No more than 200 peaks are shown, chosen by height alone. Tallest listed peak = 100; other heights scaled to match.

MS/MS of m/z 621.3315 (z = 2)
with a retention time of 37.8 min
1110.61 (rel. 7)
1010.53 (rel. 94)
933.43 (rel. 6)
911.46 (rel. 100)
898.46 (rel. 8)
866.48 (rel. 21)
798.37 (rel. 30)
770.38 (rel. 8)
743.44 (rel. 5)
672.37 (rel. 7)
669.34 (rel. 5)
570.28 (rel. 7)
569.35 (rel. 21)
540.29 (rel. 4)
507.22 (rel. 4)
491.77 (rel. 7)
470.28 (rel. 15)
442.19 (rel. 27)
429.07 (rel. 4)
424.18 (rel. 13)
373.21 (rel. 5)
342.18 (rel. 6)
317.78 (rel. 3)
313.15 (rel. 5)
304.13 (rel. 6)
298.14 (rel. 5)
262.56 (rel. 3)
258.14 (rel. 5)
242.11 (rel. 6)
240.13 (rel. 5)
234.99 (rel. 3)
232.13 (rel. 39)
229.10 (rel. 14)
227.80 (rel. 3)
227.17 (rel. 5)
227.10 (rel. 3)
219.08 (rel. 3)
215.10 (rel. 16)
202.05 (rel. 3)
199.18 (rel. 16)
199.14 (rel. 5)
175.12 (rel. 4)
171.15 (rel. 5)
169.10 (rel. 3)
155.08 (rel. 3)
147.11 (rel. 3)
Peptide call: SGPAEKPMIVVN
Probability correct: 99%
Calculated monoisotopic mass: 1240.6486 Da | Intensity explained: 75% | Bonds covered: 7 of 11 | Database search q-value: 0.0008 | Protein: Heat shock 70 kDa protein 3 (HSP70-3, O65719) | Termini: one end was not made by the enzyme | Order taken from the database: S1-P3, P7-M8, V11-N12
What each peak is: 911.46 (b(9)), 1010.53 (b(10)), 232.13 (y(2)), 798.37 (b(8)), 442.19 (b(5)), 215.10 (y(2)-NH3), 470.28 (internal-KPMI), 229.10 (internal-PM), 424.18 (b(5)-H2O), 770.38 (a(8)), 491.77 (y(9)-H2O²⁺), 570.28 (b(6)), 672.37 (y(6)), 342.18 (internal-PMI), 242.11 (b(3)), 240.13 (internal-EK-H2O), 258.14 (internal-EK), 298.14 (internal-PAE), 313.15 (b(4)), 199.14 (internal-VV), 171.15 (internal-VV-CO), 540.29 (y(10)-H2O²⁺), 155.08 (internal-GP), 169.10 (internal-PA)

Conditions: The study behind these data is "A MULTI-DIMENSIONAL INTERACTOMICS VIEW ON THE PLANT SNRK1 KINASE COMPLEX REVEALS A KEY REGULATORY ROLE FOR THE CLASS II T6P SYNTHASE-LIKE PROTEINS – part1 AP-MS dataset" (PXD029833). Organism: Arabidopsis thaliana. Enzyme: trypsin.